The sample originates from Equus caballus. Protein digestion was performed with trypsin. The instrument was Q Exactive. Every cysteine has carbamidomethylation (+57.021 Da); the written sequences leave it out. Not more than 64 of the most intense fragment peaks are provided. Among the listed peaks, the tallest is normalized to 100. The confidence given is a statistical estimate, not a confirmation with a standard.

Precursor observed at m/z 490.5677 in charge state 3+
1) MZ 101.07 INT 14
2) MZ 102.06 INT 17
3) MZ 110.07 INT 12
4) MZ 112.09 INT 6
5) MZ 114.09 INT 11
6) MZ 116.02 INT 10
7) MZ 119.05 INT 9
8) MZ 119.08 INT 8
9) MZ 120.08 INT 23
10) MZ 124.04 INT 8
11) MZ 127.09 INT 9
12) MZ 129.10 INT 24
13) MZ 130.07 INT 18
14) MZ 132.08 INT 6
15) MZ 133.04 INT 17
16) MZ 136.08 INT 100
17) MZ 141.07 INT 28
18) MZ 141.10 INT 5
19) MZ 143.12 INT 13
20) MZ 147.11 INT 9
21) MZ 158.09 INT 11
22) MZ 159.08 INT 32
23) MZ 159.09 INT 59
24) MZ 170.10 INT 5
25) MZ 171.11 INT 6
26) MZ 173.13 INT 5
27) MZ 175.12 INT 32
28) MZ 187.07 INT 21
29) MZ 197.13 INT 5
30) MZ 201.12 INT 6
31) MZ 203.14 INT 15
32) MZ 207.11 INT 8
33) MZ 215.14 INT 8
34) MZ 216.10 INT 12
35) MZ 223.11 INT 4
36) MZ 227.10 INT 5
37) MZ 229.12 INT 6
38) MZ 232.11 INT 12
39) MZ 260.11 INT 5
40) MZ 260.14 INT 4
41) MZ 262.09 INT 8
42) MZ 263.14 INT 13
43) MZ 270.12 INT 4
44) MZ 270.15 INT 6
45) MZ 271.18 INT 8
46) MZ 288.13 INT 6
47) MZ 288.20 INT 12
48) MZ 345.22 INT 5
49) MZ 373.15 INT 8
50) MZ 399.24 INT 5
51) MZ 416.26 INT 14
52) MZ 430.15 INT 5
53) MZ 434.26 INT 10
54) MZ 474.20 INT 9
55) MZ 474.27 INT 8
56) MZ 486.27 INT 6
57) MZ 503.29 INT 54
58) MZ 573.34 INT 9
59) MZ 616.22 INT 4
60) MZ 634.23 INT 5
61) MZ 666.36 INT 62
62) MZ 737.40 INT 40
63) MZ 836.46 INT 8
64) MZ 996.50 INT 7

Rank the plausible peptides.
GEWTCVAYSQLR - near certain, 99%

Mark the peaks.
{"imm Q": 101.07, "imm E": 102.06, "imm R-NH3": 112.09, "imm C(cam)": 133.04, "imm Y": 136.08, "internal VA-CO": 143.12, "y1-NH3": 158.09, "a2": 159.08, "imm W": 159.09, "internal VA": 171.11, "y1": 175.12, "b2": 187.07, "internal SQ": 216.10, "internal CV-CO": 232.11, "internal CV": 260.11, "internal WT-CO": 260.14, "internal TC": 262.09, "internal WT-H2O": 270.12, "y2-NH3": 271.18, "internal WT": 288.13, "y2": 288.20, "b3": 373.15, "y3-NH3": 399.24, "y3": 416.26, "b4": 474.20, "y4-NH3": 486.27, "y4": 503.29, "b5-H2O": 616.22, "b5": 634.23, "y5": 666.36, "y6": 737.40, "y7": 836.46, "y8": 996.50}

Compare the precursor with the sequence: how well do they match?
Using the theoretical m/z of 490.5662, one obtains an error of +3.0 ppm.

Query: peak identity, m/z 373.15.
m/z 373.15 is identified as b3, representing the first 3 residues (GEW), charge 1+.